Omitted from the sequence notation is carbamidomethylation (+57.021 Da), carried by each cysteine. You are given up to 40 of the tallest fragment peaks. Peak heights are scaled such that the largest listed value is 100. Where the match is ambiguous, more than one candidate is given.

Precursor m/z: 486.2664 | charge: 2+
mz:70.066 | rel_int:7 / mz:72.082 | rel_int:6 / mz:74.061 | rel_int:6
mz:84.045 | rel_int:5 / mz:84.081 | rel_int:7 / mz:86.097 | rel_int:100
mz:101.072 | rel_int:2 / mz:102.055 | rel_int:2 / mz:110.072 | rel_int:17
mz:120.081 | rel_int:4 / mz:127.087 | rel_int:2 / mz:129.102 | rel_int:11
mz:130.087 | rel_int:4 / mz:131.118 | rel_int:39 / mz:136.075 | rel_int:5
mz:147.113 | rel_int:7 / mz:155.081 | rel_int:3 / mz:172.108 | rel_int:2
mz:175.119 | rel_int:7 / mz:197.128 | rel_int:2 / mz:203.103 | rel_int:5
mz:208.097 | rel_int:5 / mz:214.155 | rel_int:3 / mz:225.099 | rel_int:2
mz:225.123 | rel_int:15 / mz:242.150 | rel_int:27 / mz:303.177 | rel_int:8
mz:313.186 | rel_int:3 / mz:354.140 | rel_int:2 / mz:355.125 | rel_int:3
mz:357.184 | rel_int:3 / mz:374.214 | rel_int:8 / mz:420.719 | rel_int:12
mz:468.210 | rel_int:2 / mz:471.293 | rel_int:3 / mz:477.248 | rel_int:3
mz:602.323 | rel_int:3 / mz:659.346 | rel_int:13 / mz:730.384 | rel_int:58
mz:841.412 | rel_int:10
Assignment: LQAGDLAGAR, 99%
Modified residues: none
Elemental formula: C40H70N14O14
Theoretical neutral mass: 970.5196 Da
Mass error: -1.4 ppm
Cleavages seen: 6 of 9
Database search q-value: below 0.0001
Protein: Conserved hypothetical membrane protein (CCNA_01724, A0A0H3C8N5)
Residues: 175-184
Order not shown by the fragments: L1-Q2, D5-L6, G8-A9
Peaks accounted for:
mz:70.066 | rel_int:7 | ann:? / mz:72.082 | rel_int:6 | ann:? / mz:74.061 | rel_int:6 | ann:?
mz:84.045 | rel_int:5 | ann:Q-NH3 immonium / mz:84.081 | rel_int:7 | ann:? / mz:86.097 | rel_int:100 | ann:L/I immonium
mz:101.072 | rel_int:2 | ann:Q immonium / mz:102.055 | rel_int:2 | ann:? / mz:110.072 | rel_int:17 | ann:?
mz:120.081 | rel_int:4 | ann:? / mz:127.087 | rel_int:2 | ann:? / mz:129.102 | rel_int:11 | ann:?
mz:130.087 | rel_int:4 | ann:? / mz:131.118 | rel_int:39 | ann:? / mz:136.075 | rel_int:5 | ann:?
mz:147.113 | rel_int:7 | ann:? / mz:155.081 | rel_int:3 | ann:? / mz:172.108 | rel_int:2 | ann:?
mz:175.119 | rel_int:7 | ann:y1 / mz:197.128 | rel_int:2 | ann:? / mz:203.103 | rel_int:5 | ann:?
mz:208.097 | rel_int:5 | ann:? / mz:214.155 | rel_int:3 | ann:a2 / mz:225.099 | rel_int:2 | ann:?
mz:225.123 | rel_int:15 | ann:b2-NH3 / mz:242.150 | rel_int:27 | ann:b2 / mz:303.177 | rel_int:8 | ann:y3
mz:313.186 | rel_int:3 | ann:b3 / mz:354.140 | rel_int:2 | ann:? / mz:355.125 | rel_int:3 | ann:?
mz:357.184 | rel_int:3 | ann:y4-NH3 / mz:374.214 | rel_int:8 | ann:y4 / mz:420.719 | rel_int:12 | ann:y9-H2O++
mz:468.210 | rel_int:2 | ann:b5-NH3 / mz:471.293 | rel_int:3 | ann:? / mz:477.248 | rel_int:3 | ann:?
mz:602.323 | rel_int:3 | ann:y6 / mz:659.346 | rel_int:13 | ann:y7 / mz:730.384 | rel_int:58 | ann:y8
mz:841.412 | rel_int:10 | ann:y9-NH3

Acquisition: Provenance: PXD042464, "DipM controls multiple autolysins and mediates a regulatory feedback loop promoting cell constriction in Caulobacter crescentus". The sample is from Caulobacter vibrioides. The sample: strain: NA1000 derivative; material: cells; extract: anti-FLAG co-immunoprecipitation after formaldehyde crosslinking. Proteolytic enzyme: trypsin. Precursors were fragmented using HCD; instrument: Q Exactive Plus.